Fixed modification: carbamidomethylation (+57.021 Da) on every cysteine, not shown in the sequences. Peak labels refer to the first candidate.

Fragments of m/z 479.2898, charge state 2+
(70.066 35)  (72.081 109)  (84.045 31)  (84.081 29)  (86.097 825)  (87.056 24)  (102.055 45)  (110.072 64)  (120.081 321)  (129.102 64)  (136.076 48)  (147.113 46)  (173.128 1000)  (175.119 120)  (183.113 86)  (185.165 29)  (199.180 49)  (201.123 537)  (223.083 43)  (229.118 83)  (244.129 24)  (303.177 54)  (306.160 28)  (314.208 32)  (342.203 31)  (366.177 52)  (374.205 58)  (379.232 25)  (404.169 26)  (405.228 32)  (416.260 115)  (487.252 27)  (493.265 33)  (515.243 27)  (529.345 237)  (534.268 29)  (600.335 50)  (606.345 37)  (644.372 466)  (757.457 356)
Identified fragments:
| m/z | ion |
|---|---|
| 175.119 | y1 +R |
| 303.177 | y2 +Q |
| 416.260 | y3 +L |
| 529.345 | y4 +L |
| 644.372 | y5 +D |
| 757.457 | y6 +I |
| 379.232 | y6^2 |
| 201.123 | b2 +SL |
| 314.208 | b3 +I |
| 183.113 | b2-H2O |
| 173.128 | a2 |
| 229.118 | int(ID) |
| 342.203 | int(LID) |
| 84.045 | imm. Q-NH3 |
| 86.097 | imm. L/I |
Candidates, best first:
* SLIDLLQR (confidence 99%)
Chemical formula: C42H76N12O13 | Mass error: -0.5 ppm | Bonds covered: 6 of 7 | Protein: Nicotinate phosphoribosyltransferase (PSYICH_LOCUS2535, A0A9P0G5T0) | Residues: 438-445

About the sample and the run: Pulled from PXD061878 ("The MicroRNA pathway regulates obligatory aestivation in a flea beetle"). The sample was sourced from Psylliodes chrysocephalus. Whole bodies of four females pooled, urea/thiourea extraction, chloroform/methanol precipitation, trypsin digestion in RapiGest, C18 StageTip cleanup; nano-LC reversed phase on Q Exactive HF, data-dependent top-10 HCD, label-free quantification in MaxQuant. The sample: material: whole body, adult females (pool of 4). Digested with trypsin. The technique used to fragment the peptides was HCD.